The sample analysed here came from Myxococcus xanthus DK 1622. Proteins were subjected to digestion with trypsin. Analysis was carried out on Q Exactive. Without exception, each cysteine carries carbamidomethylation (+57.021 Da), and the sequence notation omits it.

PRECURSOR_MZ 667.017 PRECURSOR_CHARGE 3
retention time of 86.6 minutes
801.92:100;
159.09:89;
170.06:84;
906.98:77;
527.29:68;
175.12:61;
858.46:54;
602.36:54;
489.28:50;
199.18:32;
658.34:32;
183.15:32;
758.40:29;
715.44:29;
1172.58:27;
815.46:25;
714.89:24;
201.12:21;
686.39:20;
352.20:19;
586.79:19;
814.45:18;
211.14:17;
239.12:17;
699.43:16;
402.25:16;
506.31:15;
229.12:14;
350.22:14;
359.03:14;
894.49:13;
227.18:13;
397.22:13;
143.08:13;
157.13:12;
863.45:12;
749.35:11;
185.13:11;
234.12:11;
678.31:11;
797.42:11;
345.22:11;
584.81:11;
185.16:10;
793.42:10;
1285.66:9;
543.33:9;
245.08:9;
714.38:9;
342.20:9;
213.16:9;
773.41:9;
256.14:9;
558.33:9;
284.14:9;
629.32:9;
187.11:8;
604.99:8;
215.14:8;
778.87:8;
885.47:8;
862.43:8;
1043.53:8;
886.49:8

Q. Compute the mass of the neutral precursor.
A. The calculation (m/z − 1.00728) × 3 returns 1998.029 Da.

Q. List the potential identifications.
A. WPLSSLFDAAPDRPGTIR - very high

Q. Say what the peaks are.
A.
175.12 y1
543.33 y5
699.43 y6
350.22 y6 2+
814.45 y7
527.29 y10 2+
584.81 y11 2+
658.34 y12 2+
714.89 y13 2+
758.40 y14 2+
801.92 y15 2+
858.46 y16 2+
906.98 y17 2+
604.99 y17 3+
284.14 b2
397.22 b3
797.42 y7-NH3
894.49 y8-NH3
256.14 a2
143.08 AA internal
183.15 PL-CO internal
201.12 LS internal
211.14 PL internal
215.14 TI internal
159.09 W immonium